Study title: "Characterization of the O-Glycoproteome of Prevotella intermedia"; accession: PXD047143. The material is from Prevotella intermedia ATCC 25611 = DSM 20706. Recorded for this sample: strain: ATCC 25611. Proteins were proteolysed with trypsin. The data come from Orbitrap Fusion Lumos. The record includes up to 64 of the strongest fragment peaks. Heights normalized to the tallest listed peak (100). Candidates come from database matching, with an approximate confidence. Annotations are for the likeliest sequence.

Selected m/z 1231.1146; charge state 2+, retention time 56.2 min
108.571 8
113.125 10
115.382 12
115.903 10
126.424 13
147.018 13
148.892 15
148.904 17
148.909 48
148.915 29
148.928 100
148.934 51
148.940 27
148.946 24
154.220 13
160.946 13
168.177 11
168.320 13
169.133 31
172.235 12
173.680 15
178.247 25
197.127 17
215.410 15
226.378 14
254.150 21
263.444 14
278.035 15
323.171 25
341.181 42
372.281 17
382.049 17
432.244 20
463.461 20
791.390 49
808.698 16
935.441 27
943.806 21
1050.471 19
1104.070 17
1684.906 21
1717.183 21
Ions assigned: y4 (432.244), y7 +PFD (791.390), y9 +GS (935.441), y10 +D (1050.471), b2 +[+26.0157]-GI (197.127), b3 +G (254.150), b4 +S (341.181), b4-H2O (323.171), a2 (169.133)
Peptide: [+26.0157]-GIGSINAGGSPLYVVDGSPFDGDIK
Estimated confidence: about even
Observed mass: 2460.215 Da